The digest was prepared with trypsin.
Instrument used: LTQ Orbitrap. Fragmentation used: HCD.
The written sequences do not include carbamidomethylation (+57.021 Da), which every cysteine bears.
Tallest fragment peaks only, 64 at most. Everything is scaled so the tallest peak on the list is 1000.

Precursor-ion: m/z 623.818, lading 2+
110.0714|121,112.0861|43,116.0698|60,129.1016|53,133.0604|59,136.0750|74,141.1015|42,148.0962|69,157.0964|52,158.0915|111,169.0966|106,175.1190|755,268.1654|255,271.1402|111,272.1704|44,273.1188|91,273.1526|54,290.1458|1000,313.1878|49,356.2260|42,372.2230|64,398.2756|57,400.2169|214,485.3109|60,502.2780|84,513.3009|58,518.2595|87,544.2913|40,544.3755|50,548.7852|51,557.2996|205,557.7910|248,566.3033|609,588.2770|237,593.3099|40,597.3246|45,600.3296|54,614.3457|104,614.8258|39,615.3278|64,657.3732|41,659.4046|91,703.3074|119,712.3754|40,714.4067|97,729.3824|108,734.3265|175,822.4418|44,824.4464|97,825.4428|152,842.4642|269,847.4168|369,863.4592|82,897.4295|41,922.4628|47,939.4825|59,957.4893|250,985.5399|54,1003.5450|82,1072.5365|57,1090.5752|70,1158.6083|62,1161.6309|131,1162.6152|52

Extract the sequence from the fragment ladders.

The neutral mass is 1245.621 Da for the 2+ precursor at m/z 623.818.

Starting from water plus a proton (19.018), the y series reads from the C-terminus:
y1 175.1190: +156.1012 = R
y2 290.1458: +115.0268 = D
y4 518.2595: +228.1137 = possibly D + L/I, or E + V
y6 734.3265: +216.0670 = possibly D + T, or E + S
y7 847.4168: +113.0903 = L/I
y8 1003.5450: +156.1282 = K(+28.03)
Between the last y ion and the whole peptide (MH+): 243.08 = possibly D + Q, or E + N, or G + W

Reading from the N-terminal end, the b series starts at a proton (1.007):
b? 400.2169: +399.2096 = an open gap
b? 513.3009: +113.0840 = L/I
b? 600.3296: +87.0287 = S
b? 729.3824: +129.0528 = E
b? 842.4642: +113.0818 = L/I
b? 957.4893: +115.0251 = D
Subtracting water and the last b ion from MH+: 271.13 = possibly D + R

These steps get as far as (243.08 Da)K[Dimethyl]LSELDDR, leaving the gaps open. Each L may be isoleucine.

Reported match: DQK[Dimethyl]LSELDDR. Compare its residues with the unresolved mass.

DQ accounts for the 243.08 gap (calc. 243.086).
The whole peptide comes to 1245.620 Da, against 1245.621 measured.

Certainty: fairly confident, 90%
Peak labels:
175.12 y1
290.15 y2
518.26 y4
734.33 y6
847.42 y7
1003.55 y8
502.28 y8^2
566.30 y9^2
400.22 b3
513.30 b4
600.33 b5
729.38 b6
842.46 b7
957.49 b8
1072.54 b9
158.09 y1-NH3
273.12 y2-NH3
985.54 y8-H2O
557.30 y9-H2O^2
557.79 y9-NH3^2
824.45 b7-H2O
825.44 b7-NH3
939.48 b8-H2O
372.22 a3
485.31 a4
398.28 int QK[Dimethyl]L
112.09 immonium R-NH3